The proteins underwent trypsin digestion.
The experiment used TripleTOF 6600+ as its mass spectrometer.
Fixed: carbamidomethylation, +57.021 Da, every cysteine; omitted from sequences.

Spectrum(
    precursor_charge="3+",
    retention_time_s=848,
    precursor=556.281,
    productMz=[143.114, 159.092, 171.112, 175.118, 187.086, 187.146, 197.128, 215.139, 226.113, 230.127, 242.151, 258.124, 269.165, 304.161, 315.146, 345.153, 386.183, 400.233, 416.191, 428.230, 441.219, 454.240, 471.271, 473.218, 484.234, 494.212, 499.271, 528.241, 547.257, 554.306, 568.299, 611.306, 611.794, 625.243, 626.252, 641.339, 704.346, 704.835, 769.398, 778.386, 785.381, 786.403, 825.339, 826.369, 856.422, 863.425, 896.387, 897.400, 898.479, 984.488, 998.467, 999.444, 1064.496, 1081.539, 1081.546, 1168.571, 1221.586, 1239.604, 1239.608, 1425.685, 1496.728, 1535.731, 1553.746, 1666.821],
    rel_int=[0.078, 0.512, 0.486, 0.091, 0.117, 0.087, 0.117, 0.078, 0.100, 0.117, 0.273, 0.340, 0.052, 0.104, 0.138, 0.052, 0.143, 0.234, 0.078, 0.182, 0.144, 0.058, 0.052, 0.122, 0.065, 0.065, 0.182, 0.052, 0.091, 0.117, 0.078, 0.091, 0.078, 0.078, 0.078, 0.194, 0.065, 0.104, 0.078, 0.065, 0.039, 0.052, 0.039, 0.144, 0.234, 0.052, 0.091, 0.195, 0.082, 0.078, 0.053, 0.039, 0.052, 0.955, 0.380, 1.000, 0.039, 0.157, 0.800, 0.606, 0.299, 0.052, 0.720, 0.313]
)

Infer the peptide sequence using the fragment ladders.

The precursor appears at m/z 556.281 with charge 3+; its neutral mass is 1665.821 Da.

y-ion ladder, read starting at the C-terminus, from H2O plus a proton (19.018):
y1 175.118: +156.100 = R
y2 304.161: +129.043 = E
y3 441.219: +137.058 = H
y4 554.306: +113.087 = L/I
y5 641.339: +87.033 = S
y6 769.398: +128.059 = Q
y7 856.422: +87.024 = S
y8 984.488: +128.066 = Q
y9 1081.539: +97.051 = P
y10 1168.571: +87.032 = S
y11 1239.608: +71.037 = A
y12 1425.685: +186.077 = W
y13 1496.728: +71.043 = A
y14 1553.746: +57.018 = G
Delta mass, final y ion to intact peptide (MH+): 113.08 = L/I

b ladder, starting at 1.007 for a proton, read from the N-terminus:
b2 171.112: +170.105 = a gap that may be A + V, or G + L/I (this step gives no order)
b3 242.151: +71.039 = A
b4 428.230: +186.079 = W
b5 499.271: +71.041 = A

The peptide that matches is IGAWASPQSQSLHER, with a calculated mass of 1665.822 Da. The mass differences alone cannot distinguish L from I.

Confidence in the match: high, 99%
Identified fragments: 1168.571 y10, 1081.539 y9, 1239.608 y11, 1553.746 y14, 1425.685 y12, 159.092 immonium W, 171.112 b2, 258.124 internal-AW, 1666.821 parent, 1496.728 y13, 242.151 b3, 856.422 y7, 400.233 a4, 641.339 y5, 499.271 b5, 428.230 b4, 441.219 y3, 386.183 internal-GAWA, 315.146 internal-GAW, 230.127 internal-AW-CO, 554.306 y4, 704.835 y12-NH3^2+, 304.161 y2, 175.118 y1, 611.306 y11-H2O^2+, 416.191 internal-AWAS, 611.794 y11-NH3^2+, 769.398 y6, 984.488 y8, 484.234 y8-NH3^2+, 704.346 y12-H2O^2+, 345.153 internal-WAS, 471.271 a5, 528.241 internal-PQSQS, 1535.731 y14-H2O, 1221.586 y11-H2O